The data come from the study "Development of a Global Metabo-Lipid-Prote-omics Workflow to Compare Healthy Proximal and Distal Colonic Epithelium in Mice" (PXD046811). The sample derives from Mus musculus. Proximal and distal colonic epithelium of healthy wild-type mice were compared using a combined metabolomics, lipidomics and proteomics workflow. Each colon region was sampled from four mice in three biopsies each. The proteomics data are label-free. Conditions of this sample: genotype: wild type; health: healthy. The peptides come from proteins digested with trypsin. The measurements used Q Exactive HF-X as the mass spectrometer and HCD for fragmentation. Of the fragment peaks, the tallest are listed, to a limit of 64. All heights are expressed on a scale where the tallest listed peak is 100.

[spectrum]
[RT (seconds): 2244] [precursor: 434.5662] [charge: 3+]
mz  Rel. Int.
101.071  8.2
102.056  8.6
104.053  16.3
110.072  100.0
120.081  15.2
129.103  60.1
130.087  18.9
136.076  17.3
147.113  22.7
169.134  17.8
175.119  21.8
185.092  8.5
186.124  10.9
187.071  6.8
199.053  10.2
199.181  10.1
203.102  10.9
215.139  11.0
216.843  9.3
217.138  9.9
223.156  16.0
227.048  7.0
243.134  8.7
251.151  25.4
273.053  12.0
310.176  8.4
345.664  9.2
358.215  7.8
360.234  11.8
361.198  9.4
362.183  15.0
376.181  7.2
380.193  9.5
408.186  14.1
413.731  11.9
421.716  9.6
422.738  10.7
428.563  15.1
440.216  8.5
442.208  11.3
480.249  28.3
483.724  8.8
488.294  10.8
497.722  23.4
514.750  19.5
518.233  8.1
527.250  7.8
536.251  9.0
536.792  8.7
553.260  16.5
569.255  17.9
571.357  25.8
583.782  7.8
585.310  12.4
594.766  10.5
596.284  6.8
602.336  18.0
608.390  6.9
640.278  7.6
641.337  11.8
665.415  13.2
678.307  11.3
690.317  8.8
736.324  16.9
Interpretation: QTLDELNQGKR
Chance of being right: 99%
Modified residues: none; Chemical formula: C53H92N18O20; Calculated mass: 1300.6735 Da; Mass error: +2.5 ppm; Bonds covered: 8 of 10; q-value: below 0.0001; From protein: Epiplakin (Eppk1, Q8R0W0); Neutral mass: 1300.677 Da; Order taken from the database: Q1-T2, G9-K10
Peak labels: 175.119 [y1+] | 360.234 [y3+] | 488.294 [y4+] | 602.336 [y5+] | 358.215 [y6++] | 422.738 [y7++] | 480.249 [y8++] | 536.792 [y9++] | 585.310 [y5-NH3+] | 413.731 [y7-H2O++] | 440.216 [b4-H2O+] | 569.255 [b5-H2O+] | 101.071 [a1+] | 428.563 [prec-H2O+++] | 102.056 [immonium E]